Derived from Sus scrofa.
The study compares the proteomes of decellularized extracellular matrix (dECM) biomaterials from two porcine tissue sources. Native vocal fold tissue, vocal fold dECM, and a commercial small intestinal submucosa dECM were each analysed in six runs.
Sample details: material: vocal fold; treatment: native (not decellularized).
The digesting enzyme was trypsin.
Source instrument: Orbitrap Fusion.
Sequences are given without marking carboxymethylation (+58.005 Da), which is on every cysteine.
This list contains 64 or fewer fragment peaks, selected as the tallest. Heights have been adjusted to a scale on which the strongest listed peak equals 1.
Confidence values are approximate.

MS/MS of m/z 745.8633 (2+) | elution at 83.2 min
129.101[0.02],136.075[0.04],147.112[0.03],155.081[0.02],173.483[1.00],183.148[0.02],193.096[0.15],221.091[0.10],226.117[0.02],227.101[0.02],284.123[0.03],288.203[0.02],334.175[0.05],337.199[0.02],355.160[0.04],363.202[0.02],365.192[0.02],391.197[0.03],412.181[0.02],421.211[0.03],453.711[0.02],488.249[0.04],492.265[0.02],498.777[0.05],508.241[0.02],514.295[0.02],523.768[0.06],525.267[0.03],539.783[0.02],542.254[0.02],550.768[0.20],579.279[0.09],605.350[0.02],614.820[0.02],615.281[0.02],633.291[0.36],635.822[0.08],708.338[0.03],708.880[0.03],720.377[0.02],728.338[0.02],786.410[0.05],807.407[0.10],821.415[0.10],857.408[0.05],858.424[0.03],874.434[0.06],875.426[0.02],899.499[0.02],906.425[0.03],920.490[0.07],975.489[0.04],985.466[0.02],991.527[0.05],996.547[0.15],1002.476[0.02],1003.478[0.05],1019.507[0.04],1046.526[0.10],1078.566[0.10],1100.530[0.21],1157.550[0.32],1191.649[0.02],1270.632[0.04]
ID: GYLGPEQLPDCLK
Assignment confidence: high, 99%
Competing matches: none
Modifications: only the fixed ones | Share of listed intensity explained: 47%
Matched peaks:
y1-H2O: 129.101
imm(Y): 136.075
y1: 147.112
internal-GP: 155.081
a2: 193.096
b2: 221.091
internal-PE: 227.101
internal-GPE: 284.123
b3: 334.175
internal-PEQ: 355.160
a4: 363.202
b4: 391.197
internal-GPEQ: 412.181
y3: 421.211
b5: 488.249
y9-NH3²⁺: 542.254
y9²⁺: 550.768
y10²⁺: 579.279
y5-H2O: 615.281
y5: 633.291
y11²⁺: 635.822
y7-NH3: 857.408
y7: 874.434
y8-H2O: 985.466
y8: 1003.478
y9: 1100.530
y10: 1157.550
y11: 1270.632
Likely also present: AVGHLDDLPGALSALSDLHAHK [z=3] - b4 365.192, y4 492.265, y5 605.350, y6 720.377, y7 807.407, b8 821.415, y8 920.490, b10 975.489, y9 991.527, b11 1046.526, y10 1078.566, y11 1191.649